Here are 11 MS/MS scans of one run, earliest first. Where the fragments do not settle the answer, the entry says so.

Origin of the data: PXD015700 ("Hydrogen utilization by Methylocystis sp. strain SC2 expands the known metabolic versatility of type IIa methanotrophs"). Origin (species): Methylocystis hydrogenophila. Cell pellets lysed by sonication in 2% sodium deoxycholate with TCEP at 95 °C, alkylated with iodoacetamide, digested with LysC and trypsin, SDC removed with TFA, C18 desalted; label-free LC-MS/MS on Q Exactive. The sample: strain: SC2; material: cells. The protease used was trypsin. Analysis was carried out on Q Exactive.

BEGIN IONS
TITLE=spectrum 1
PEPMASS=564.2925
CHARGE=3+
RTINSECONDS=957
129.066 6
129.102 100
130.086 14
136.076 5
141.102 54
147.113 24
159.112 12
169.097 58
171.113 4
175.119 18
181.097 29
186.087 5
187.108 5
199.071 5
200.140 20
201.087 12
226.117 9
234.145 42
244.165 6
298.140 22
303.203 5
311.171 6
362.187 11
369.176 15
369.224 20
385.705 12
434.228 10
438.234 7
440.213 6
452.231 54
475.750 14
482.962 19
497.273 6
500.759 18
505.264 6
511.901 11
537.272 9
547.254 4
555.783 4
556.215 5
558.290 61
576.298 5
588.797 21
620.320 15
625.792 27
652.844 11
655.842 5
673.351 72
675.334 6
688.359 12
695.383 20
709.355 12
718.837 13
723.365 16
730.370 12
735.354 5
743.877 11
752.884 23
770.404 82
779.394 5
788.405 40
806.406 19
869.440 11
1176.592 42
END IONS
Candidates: none found

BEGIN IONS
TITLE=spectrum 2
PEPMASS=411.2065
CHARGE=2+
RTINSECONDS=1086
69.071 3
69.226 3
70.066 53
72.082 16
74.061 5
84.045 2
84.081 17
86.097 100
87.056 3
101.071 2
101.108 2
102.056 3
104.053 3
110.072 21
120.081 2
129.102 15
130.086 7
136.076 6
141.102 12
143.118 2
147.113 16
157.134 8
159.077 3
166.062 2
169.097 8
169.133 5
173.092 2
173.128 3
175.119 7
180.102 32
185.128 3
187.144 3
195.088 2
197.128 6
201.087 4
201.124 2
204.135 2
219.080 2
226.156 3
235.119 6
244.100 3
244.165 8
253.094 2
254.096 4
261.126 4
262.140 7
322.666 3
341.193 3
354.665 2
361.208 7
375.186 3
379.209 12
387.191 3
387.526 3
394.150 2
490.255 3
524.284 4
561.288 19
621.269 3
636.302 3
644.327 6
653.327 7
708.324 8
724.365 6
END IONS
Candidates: no reliable match

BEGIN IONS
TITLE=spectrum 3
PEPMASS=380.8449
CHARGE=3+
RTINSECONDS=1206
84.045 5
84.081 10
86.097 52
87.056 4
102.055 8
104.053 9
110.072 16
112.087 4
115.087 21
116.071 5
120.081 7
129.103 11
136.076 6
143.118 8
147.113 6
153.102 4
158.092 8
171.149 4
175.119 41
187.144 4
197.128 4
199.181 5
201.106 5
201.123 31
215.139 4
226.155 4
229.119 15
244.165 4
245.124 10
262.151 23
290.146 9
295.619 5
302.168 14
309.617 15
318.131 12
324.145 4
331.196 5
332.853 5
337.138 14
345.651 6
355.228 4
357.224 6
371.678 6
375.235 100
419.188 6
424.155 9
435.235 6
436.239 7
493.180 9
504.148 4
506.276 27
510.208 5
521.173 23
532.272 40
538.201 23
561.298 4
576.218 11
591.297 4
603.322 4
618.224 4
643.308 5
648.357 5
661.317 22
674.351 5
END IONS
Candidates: no peptide assigned

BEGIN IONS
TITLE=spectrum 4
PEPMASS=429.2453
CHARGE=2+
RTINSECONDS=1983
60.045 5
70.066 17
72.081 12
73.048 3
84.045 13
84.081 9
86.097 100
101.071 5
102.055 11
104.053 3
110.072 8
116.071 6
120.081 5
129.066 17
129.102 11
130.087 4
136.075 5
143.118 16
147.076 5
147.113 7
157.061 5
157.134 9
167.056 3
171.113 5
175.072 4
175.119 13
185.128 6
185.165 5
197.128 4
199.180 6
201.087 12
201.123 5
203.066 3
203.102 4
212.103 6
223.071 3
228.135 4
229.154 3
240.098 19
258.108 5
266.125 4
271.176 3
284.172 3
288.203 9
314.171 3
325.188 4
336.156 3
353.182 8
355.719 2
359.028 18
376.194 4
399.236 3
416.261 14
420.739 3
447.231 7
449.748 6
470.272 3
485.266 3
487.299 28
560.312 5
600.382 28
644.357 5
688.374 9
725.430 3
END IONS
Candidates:
* EQLAQLR (confidence 0.90)
Precursor mass error: -0.7 ppm; Order not fixed by the main ion series: E1-Q2
Interpreted peaks: 175.12 y1 | 288.20 y2 | 416.26 y3 | 487.30 y4 | 600.38 y5 | 258.11 b2 | 271.18 y2-NH3 | 399.24 y3-NH3 | 470.27 y4-NH3 | 240.10 b2-H2O | 353.18 b3-H2O | 102.06 a1 | 157.13 int. LA-CO | 185.13 int. LA | 84.05 E-H2O immonium | 86.10 L/I immonium | 101.07 Q immonium

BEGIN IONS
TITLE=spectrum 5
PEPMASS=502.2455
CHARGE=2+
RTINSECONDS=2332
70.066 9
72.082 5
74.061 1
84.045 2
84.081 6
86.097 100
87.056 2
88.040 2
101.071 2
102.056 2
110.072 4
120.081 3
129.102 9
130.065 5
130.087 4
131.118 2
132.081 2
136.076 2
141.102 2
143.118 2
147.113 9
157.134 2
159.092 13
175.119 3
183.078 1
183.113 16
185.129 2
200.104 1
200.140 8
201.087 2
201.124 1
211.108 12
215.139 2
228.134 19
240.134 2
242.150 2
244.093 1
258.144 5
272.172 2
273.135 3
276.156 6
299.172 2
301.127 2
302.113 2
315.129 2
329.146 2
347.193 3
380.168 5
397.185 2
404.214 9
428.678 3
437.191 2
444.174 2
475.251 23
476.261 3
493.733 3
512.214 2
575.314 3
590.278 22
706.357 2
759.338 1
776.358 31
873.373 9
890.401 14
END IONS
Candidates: no confident match

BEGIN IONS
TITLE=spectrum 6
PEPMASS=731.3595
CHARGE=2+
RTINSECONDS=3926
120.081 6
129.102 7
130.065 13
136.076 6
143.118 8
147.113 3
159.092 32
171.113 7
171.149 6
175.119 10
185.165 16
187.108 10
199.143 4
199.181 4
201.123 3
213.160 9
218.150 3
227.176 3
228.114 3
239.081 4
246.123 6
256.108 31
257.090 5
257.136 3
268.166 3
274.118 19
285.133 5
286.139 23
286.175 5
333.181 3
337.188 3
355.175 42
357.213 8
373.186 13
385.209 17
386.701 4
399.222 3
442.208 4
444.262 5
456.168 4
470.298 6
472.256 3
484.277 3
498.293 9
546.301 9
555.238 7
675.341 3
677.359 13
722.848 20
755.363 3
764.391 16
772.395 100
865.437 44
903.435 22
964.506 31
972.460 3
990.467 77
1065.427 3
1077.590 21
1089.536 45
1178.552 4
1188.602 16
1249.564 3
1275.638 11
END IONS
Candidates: none found
Several fragments fit a peptide of similar m/z: GLDVLVTSGTVSSAR (2+, m/z 731.40): 171.11 b2 | 175.12 y1 | 286.14 b3 | 385.21 b4 | 498.29 b5 | 677.36 y7 | 764.39 y8 | 865.44 y9 | 964.51 y10 | 1077.59 y11

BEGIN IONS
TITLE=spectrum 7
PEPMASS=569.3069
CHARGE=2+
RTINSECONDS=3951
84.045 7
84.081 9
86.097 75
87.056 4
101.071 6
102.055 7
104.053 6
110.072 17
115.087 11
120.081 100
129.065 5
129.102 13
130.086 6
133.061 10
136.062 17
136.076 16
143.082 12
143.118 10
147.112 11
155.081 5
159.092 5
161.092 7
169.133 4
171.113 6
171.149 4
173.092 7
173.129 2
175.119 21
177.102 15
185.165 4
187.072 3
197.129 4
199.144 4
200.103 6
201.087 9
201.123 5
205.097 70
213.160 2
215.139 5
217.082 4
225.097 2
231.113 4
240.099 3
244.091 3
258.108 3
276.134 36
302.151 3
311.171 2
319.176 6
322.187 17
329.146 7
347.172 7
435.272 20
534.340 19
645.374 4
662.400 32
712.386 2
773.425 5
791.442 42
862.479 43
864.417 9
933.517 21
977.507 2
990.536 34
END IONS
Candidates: none found

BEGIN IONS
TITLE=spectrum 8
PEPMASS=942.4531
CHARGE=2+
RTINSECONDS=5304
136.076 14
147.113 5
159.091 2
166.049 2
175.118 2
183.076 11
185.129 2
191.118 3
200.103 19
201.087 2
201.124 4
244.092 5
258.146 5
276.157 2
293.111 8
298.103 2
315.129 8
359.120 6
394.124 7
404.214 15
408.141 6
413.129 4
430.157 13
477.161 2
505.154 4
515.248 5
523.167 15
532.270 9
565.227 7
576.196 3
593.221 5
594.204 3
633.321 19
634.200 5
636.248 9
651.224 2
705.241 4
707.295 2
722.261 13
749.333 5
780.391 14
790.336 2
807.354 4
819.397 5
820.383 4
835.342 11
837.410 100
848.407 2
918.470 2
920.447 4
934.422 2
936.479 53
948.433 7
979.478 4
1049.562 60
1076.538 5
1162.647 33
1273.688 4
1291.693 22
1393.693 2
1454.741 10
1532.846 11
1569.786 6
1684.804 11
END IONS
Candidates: not identified

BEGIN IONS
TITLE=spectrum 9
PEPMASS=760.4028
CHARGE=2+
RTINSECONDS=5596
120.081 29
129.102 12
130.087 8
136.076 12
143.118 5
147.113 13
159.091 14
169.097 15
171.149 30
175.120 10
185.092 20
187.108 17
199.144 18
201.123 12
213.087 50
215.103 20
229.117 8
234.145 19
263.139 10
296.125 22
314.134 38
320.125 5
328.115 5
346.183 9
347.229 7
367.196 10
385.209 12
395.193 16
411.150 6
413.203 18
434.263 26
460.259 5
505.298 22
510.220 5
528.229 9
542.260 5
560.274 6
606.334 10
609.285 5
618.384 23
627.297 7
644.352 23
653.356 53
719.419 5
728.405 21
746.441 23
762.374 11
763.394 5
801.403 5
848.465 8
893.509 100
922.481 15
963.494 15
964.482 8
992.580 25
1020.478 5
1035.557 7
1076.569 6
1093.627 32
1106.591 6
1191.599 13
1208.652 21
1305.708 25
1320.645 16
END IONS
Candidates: no reliable match

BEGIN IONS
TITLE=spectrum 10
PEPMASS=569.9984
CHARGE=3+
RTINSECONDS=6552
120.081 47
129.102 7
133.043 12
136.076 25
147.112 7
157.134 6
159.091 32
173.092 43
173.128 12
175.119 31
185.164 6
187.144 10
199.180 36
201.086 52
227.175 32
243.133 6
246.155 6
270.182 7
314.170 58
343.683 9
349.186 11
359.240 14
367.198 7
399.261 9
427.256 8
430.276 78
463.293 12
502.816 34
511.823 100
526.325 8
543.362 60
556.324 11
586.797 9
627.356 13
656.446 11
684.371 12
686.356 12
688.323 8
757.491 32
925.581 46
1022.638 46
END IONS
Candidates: none found

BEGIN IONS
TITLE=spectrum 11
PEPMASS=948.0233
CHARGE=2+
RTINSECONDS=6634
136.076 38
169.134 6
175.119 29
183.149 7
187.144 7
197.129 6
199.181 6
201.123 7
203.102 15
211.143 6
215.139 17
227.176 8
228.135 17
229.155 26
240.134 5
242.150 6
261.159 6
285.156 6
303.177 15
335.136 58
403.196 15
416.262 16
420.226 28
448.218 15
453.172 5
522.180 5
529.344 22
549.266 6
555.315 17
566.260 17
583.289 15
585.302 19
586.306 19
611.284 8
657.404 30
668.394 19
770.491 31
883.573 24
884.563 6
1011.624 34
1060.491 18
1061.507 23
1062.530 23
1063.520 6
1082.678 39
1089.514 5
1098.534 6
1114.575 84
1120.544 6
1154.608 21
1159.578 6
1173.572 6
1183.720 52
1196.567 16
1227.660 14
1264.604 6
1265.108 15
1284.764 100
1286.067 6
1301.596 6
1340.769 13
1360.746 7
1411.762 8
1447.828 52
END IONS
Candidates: none found